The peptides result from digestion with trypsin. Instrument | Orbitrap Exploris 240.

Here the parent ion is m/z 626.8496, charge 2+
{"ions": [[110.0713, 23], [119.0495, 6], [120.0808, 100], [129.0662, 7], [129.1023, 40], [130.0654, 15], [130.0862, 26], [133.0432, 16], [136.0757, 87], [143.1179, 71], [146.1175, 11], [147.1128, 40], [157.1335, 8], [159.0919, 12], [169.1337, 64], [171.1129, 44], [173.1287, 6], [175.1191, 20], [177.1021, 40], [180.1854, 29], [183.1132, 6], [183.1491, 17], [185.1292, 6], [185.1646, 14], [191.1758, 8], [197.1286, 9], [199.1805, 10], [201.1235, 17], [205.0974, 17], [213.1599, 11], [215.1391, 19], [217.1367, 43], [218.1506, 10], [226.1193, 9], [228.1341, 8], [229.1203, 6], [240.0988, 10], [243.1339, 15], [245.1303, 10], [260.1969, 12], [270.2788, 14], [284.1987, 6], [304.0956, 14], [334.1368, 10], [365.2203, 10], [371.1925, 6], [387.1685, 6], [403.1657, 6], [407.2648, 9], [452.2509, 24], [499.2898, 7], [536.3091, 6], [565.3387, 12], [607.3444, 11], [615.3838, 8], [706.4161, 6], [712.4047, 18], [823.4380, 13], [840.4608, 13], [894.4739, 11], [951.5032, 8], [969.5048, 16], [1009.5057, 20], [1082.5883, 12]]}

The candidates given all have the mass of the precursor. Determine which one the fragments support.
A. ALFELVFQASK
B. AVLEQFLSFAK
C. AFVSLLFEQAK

B, AVLEQFLSFAK. b and y ions matched to peaks: 2 for A, 11 for B and 2 for C.

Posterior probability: 99%
Explained peaks: 120.0808 -> F immonium | 129.1023 -> y1-H2O | 130.0862 -> y1-NH3 | 143.1179 -> a2 | 147.1128 -> y1 | 171.1129 -> b2 | 201.1235 -> y2-NH3 | 218.1506 -> y2 | 284.1987 -> b3 | 365.2203 -> y3 | 371.1925 -> internal-LEQ | 452.2509 -> y4 | 565.3387 -> y5 | 712.4047 -> y6 | 823.4380 -> y7-NH3 | 840.4608 -> y7 | 951.5032 -> y8-H2O | 969.5048 -> y8 | 1082.5883 -> y9